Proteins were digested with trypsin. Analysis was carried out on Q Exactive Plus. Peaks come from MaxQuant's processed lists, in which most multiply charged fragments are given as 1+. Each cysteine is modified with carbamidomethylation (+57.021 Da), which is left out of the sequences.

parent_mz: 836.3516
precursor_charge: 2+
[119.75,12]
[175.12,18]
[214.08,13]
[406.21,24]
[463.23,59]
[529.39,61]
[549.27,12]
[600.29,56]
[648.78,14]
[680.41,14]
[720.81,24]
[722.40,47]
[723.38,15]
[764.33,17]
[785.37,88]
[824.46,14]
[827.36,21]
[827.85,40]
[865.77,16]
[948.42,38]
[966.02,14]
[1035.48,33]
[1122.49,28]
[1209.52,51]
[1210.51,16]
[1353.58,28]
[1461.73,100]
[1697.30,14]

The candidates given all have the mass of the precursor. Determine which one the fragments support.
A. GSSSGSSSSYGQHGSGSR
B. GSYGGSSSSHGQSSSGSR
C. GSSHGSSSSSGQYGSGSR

Select A (GSSSGSSSSYGQHGSGSR).

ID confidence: 99%
Fragment assignments: y1 at 175.12, b3-H2O at 214.08, y4 at 406.21, y5 at 463.23, y6 at 600.29, y13++ at 648.78, y15++ at 720.81, y16++ at 764.33, y8 at 785.37, precursor-H2O++ at 827.36, precursor-NH3++ at 827.85, y9 at 948.42, y11 at 1122.49, y12 at 1209.52, y14 at 1353.58